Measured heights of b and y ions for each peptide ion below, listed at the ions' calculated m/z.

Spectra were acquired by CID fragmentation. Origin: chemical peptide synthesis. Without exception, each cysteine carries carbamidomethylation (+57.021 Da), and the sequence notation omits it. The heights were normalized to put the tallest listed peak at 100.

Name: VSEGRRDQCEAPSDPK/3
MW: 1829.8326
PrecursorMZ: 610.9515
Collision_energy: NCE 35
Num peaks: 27
244.166 13 y2
272.142 1 y5++
316.150 1 b3
372.182 1 y7++
373.172 1 b4
400.704 1 b7++
446.225 1 y4
452.197 1 y8++
464.733 1 b8++
529.273 1 b5
543.277 1 y5
544.749 1 b9++
573.740 1 y10++
644.789 1 b11++
685.374 1 b6
693.315 1 b12++
729.841 1 y12++
758.352 1 y13++
794.344 100 b14++
800.401 1 b7
822.873 1 y14++
842.871 1 b15++
866.389 1 y15++
903.388 1 y8
928.460 1 b8
1031.446 1 y9
1217.533 1 b10

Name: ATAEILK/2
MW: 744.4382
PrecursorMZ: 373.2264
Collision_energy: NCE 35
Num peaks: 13
147.113 5 y1
173.092 32 b2
244.129 1 b3
260.197 3 y2
287.184 1 y5++
337.708 5 y6++
373.172 1 b4
373.281 1 y3
486.256 2 b5
502.324 7 y4
573.361 100 y5
599.340 5 b6
674.408 7 y6

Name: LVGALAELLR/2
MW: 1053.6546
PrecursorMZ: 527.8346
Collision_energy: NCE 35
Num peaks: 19
175.119 21 y1
213.160 17 b2
270.181 8 b3
288.203 13 y2
301.187 1 y5++
341.218 13 b4
393.248 1 y7++
401.287 8 y3
454.302 25 b5
471.293 8 y9++
530.330 1 y4
601.367 45 y5
654.382 9 b7
714.451 35 y6
767.466 9 b8
785.488 4 y7
842.509 100 y8
880.550 8 b9
941.578 2 y9

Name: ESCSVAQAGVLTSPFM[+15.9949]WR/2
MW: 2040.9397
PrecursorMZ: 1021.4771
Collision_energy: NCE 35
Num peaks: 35
361.198 2 y2
377.113 2 b3
464.145 2 b4
508.234 6 y3
563.213 4 b5
576.797 3 y9++
605.308 2 y10++
634.250 4 b6
655.302 4 y4
740.374 3 y13++
752.355 93 y5
762.309 5 b7
833.346 15 b8
833.424 15 y15++
839.387 89 y6
890.367 17 b9
913.440 10 y16++
940.435 89 y7
956.956 2 y17++
989.436 70 b10
1053.519 100 y8
1102.520 34 b11
1152.587 15 y9
1203.567 28 b12
1209.609 72 y10
1280.646 37 y11
1290.599 23 b13
1387.652 2 b14
1408.704 21 y12
1479.741 38 y13
1534.721 1 b15
1578.810 2 y14
1665.842 2 y15
1681.756 4 b16
1867.835 9 b17

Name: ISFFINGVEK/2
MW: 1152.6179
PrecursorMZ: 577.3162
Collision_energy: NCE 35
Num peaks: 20
201.123 18 b2
276.155 5 y2
330.190 23 y6++
348.192 8 b3
375.224 2 y3
403.724 1 y7++
432.245 14 y4
477.258 60 y8++
495.260 26 b4
520.774 7 y9++
546.288 53 y5
608.344 17 b5
659.372 65 y6
722.387 7 b6
779.409 2 b7
806.441 66 y7
878.477 4 b8
953.509 100 y8
1007.520 5 b9
1040.541 26 y9

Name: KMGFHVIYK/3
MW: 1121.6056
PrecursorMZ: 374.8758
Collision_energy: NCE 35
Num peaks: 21
147.113 3 y1
260.143 1 b2
261.668 6 y4++
301.149 14 b5++
310.176 9 y2
330.197 2 y5++
350.684 14 b6++
403.732 1 y6++
407.226 10 b7++
423.260 23 y3
432.242 24 y7++
464.233 3 b4
488.757 14 b8++
497.763 100 y8++
522.329 20 y4
601.292 6 b5
659.388 1 y5
700.360 1 b6
806.456 1 y6
813.444 1 b7
863.477 1 y7

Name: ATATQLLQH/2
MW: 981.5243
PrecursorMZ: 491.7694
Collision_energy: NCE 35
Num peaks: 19
156.077 16 y1
173.092 21 b2
244.129 3 b3
284.135 21 y2
319.685 4 y5++
345.177 18 b4
370.208 9 y6++
397.219 100 y3
405.727 56 y7++
456.251 18 y8++
473.235 44 b5
510.303 47 y4
586.320 35 b6
638.362 41 y5
699.404 24 b7
739.410 54 y6
810.447 77 y7
827.462 14 b8
911.495 1 y8

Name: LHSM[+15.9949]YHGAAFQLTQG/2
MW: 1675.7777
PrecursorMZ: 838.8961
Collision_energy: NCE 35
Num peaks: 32
251.150 6 b2
305.146 6 y3
338.182 1 b3
418.230 6 y4
457.203 1 b8++
485.218 4 b4
492.721 1 b9++
515.259 2 y10++
546.288 22 y5
566.256 4 b10++
630.285 20 b11++
648.281 7 b5
670.309 2 y12++
686.827 33 b12++
693.357 11 y6
713.825 1 y13++
737.351 58 b13++
764.394 79 y7
782.354 4 y14++
785.340 14 b6
801.380 100 b14++
892.452 8 y9
913.398 15 b8
984.436 18 b9
1029.511 5 y10
1131.504 19 b10
1192.575 2 y11
1259.563 18 b11
1339.610 2 y12
1372.647 17 b12
1426.642 15 y13
1473.694 6 b13

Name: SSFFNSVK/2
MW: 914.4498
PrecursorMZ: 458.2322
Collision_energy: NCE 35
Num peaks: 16
147.113 12 y1
175.071 26 b2
224.132 1 y4++
246.181 2 y2
322.140 6 b3
333.213 4 y3
371.200 48 y6++
414.716 5 y7++
447.256 12 y4
469.208 2 b4
583.251 1 b5
594.325 51 y5
670.283 1 b6
741.393 100 y6
769.352 3 b7
828.425 2 y7

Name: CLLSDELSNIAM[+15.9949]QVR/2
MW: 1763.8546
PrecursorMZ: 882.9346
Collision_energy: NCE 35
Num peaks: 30
274.122 12 b2
274.187 12 y2
387.206 16 b3
402.246 22 y3
424.226 3 y7++
474.238 6 b4
524.284 6 y9++
549.281 52 y4
589.265 21 b5
620.318 100 y5
646.319 5 y11++
689.835 6 y12++
718.308 20 b6
733.403 29 y6
746.377 9 y13++
831.392 70 b7
847.445 74 y7
918.424 16 b8
934.477 86 y8
1032.467 16 b9
1047.562 29 y9
1145.551 54 b10
1176.604 12 y10
1216.588 30 b11
1291.631 18 y11
1363.623 18 b12
1378.663 29 y12
1491.682 21 b13
1491.747 21 y13
1590.750 63 b14

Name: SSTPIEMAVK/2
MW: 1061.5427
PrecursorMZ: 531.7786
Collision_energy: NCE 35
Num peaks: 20
175.071 14 b2
246.181 4 y2
276.119 10 b3
289.154 4 y5++
317.218 4 y3
373.172 3 b4
394.223 33 y7++
444.747 47 y8++
448.259 4 y4
486.256 5 b5
488.263 10 y9++
577.301 2 y5
615.298 3 b6
690.385 11 y6
746.339 4 b7
787.438 100 y7
817.376 3 b8
888.486 18 y8
916.444 5 b9
975.518 1 y9

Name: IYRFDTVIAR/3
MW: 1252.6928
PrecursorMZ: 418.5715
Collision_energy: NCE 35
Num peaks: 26
175.119 2 y1
180.124 7 y3++
229.658 8 y4++
246.156 20 y2
277.155 5 b2
280.182 3 y5++
290.666 1 b4++
337.695 1 y6++
348.179 11 b5++
359.240 100 y3
398.703 12 b6++
411.229 1 y7++
433.256 2 b3
448.237 26 b7++
458.309 14 y4
489.280 24 y8++
504.779 3 b8++
559.356 7 y5
570.812 46 y9++
580.324 1 b4
674.383 1 y6
695.351 5 b5
796.399 14 b6
821.452 1 y7
895.467 7 b7
977.553 1 y8

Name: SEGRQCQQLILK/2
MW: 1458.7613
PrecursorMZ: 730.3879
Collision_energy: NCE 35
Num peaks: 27
217.082 2 b2
260.197 28 y2
274.103 2 b3
359.650 3 b6++
373.281 11 y3
423.680 2 b7++
430.204 11 b4
486.365 11 y4
487.709 8 b8++
544.251 44 b9++
558.263 12 b5
593.840 1 y9++
600.793 25 b10++
614.424 5 y5
622.351 100 y10++
657.335 14 b11++
686.872 7 y11++
718.294 9 b6
742.482 2 y6
846.352 11 b7
902.513 1 y7
974.411 20 b8
1030.571 5 y8
1087.495 42 b9
1200.579 99 b10
1243.694 2 y10
1313.663 42 b11

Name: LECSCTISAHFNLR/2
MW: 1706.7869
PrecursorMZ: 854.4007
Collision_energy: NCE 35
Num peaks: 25
243.134 3 b2
288.203 13 y2
403.165 17 b3
422.725 3 y7++
490.197 10 b4
549.314 51 y4
580.247 14 b10++
650.227 11 b5
653.322 20 y11++
653.781 20 b11++
686.373 73 y5
710.803 14 b12++
733.337 100 y12++
751.275 17 b6
757.410 67 y6
797.859 32 y13++
864.359 3 b7
951.391 5 b8
957.526 55 y8
1058.574 19 y9
1159.487 32 b10
1218.605 16 y10
1305.637 34 y11
1306.555 28 b11
1465.667 7 y12